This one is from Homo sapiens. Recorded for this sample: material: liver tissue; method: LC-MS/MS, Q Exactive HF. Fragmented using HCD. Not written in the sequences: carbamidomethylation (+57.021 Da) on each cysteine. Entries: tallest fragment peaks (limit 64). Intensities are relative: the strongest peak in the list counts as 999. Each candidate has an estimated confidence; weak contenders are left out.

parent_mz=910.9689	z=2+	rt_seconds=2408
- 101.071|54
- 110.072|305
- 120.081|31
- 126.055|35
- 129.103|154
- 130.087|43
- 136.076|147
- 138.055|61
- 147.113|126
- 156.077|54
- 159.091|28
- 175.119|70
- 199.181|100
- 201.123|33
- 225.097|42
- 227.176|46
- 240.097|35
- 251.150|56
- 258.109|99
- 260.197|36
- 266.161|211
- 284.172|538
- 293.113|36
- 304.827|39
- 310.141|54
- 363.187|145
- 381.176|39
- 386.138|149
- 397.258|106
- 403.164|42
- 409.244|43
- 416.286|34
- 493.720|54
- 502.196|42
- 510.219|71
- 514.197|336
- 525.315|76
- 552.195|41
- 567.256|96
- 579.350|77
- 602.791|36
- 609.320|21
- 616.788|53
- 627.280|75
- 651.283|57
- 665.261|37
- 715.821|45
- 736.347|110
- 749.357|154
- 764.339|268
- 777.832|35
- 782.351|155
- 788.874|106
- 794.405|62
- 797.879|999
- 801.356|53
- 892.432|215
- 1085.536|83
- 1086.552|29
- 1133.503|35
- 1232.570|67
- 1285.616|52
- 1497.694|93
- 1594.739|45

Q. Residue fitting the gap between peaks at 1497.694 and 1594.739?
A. Subtraction gives 97.045, which matches the residue mass of proline (P) (97.053).

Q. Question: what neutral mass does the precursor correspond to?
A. Neutral mass: 1819.923 Da; formula: (m/z − 1.00728) × 2.

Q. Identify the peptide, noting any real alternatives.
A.
  LLPPDAEGPHGQFVSEK 90%

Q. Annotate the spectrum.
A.
ion	m/z
immonium Q	101.071
immonium H	110.072
immonium F	120.081
y1-H2O	129.103
y1-NH3	130.087
y1	147.113
a2	199.181
b2	227.176
int(AEG-H2O)	240.097
int(AEG)	258.109
int(PPD)	310.141
y3	363.187
int(PPDA)	381.176
int(PPDAE)	510.219
y5	609.320
y14++	749.357
y15-H2O++	788.874
y7	794.405
y15++	797.879
y10	1085.536
y12	1285.616
y14	1497.694
y15	1594.739

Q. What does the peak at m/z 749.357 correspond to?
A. m/z 749.357 is identified as y14++, representing the last 14 residues (PDAEGPHGQFVSEK), charge 2+.